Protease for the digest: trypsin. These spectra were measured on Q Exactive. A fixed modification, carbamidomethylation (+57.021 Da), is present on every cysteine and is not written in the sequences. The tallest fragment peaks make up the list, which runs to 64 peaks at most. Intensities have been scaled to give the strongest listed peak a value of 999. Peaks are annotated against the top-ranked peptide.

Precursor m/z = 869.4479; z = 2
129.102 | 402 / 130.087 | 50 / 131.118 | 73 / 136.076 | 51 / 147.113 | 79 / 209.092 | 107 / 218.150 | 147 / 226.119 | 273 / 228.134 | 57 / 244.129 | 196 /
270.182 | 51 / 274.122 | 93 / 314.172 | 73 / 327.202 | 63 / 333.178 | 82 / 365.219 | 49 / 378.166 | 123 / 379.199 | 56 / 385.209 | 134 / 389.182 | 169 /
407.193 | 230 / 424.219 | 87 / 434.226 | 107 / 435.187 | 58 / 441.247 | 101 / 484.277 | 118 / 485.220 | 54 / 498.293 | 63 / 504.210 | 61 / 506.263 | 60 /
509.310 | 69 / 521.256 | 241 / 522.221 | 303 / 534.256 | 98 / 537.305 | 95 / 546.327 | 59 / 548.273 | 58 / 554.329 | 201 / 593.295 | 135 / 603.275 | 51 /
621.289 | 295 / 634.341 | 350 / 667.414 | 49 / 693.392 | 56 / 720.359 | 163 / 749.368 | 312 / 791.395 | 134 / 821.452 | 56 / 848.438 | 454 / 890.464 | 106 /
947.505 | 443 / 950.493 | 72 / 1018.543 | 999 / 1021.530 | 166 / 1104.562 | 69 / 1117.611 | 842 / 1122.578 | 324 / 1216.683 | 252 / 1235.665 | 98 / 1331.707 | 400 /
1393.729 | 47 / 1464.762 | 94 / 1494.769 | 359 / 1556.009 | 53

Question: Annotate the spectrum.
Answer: 129.102 = y(1)-18; 130.087 = y(1)-17; 136.076 = Imm-Y; 147.113 = y(1); 218.150 = y(2); 226.119 = b(2)-18; 244.129 = b(2); 270.182 = VVA internal; 314.172 = DVV internal; 333.178 = y(3); 378.166 = YDV internal; 379.199 = a(3); 385.209 = DVVA internal; 389.182 = b(3)-18; 407.193 = b(3); 434.226 = y(4); 504.210 = b(4)-18; 506.263 = KYDV internal; 521.256 = y(5); 522.221 = b(4); 593.295 = a(5); 603.275 = b(5)-18; 621.289 = b(5); 634.341 = y(6); 720.359 = b(6); 749.368 = y(7); 791.395 = b(7); 848.438 = y(8); 890.464 = b(8); 947.505 = y(9); 1018.543 = y(10); 1104.562 = b(10); 1117.611 = y(11); 1216.683 = y(12); 1331.707 = y(13); 1494.769 = y(14)

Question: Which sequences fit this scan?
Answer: DKYDVVAVVDLSTDAK
Match probability: 0.99

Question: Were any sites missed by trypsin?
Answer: 1: after K2.

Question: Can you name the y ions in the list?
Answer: y1, y2, y3, y4, y5, y6, y7, y8, y9, y10, y11, y12, y13 and y14.